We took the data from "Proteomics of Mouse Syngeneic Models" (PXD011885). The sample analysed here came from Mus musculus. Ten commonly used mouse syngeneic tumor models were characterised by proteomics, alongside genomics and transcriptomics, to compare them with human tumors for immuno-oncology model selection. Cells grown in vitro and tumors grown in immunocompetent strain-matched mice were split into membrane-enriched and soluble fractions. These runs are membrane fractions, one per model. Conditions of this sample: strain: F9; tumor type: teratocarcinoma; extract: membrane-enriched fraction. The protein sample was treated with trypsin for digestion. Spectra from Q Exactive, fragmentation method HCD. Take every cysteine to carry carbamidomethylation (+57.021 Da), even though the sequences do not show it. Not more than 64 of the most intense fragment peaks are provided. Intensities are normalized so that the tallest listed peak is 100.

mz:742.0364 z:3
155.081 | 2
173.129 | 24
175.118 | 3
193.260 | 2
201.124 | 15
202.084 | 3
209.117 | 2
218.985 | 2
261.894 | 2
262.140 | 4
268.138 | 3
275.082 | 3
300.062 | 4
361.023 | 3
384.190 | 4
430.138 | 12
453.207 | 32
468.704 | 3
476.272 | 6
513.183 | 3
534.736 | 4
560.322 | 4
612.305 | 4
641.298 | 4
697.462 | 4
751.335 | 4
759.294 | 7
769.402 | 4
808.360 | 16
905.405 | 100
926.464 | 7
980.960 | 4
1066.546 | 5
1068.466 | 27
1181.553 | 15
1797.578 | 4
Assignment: SINSVDGLASVLYPGCDTLDK
Estimated probability: 90%
PTMs: only the fixed ones
Chemical formula: C95H154N24O35S
Precursor error: +6.5 ppm
Bond coverage: 8 of 20
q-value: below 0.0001
Organism: Mus musculus
Stretches of unproven order: S1-I2, N3-V11, C16-D17, T18-L19, D20-K21
Annotation: 262.14 y2 +DK; 476.27 y4 +TL; 751.34 y6 +CD; 808.36 y7 +G; 905.41 y8 +P; 453.21 y8++; 1068.47 y9 +Y; 534.74 y9++; 1181.55 y10 +L; 201.12 b2 +SI; 384.19 b4-H2O; 926.46 b10-H2O; 173.13 a2; 155.08 int(PG); 202.08 int(NS); 430.14 int(PGCD)